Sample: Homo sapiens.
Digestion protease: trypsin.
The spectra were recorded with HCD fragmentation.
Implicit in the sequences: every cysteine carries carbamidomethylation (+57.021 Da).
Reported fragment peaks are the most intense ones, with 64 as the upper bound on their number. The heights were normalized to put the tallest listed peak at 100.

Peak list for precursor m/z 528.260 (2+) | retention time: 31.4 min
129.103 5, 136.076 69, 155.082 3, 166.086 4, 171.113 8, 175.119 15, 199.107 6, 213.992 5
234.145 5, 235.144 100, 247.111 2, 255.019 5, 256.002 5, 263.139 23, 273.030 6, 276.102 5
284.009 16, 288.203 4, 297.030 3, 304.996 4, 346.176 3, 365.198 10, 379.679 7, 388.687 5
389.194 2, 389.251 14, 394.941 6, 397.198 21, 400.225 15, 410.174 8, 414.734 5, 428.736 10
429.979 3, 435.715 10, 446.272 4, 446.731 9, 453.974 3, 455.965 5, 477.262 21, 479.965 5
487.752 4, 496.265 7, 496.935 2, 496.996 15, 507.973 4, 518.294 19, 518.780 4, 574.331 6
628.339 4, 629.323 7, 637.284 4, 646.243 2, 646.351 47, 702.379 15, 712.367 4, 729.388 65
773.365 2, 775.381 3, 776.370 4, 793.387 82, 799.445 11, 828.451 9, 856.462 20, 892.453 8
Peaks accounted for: a2 235.144, y6 793.387, immonium Y 136.076, y6-CH4SO 729.388, y5 646.351, b2 263.139, y6^2 397.198, y4 518.294, y1 175.119, y3 389.251, y6-CH4SO^2 365.198, y7^2 446.731, y7-CH4SO 828.451, b3 410.174, y7 892.453, y5-NH3 629.323, precursor-CH4SO^2 496.265, y7-CH4SO^2 414.734, y6-NH3^2 388.687, int. M(ox)Q 276.102, y5-H2O 628.339, y2 288.203, y6-H2O 775.381, b3-CH4SO 346.176, int. VM(ox) 247.111
Putative peptide: YVM(ox)QETIR
Confidence in the match: 0.90
Could also be: -
Formula: C45H74N12O15S
Calculated mass: 1054.5117 Da
Intensity explained: 68%
Cleavages seen: 7 of 7
Protein: Zinc finger protein 563 (ZNF563, Q8TA94)
Protein positions: 31-38
Observed mass: 1054.505 Da
Residues whose order the peaks leave open: none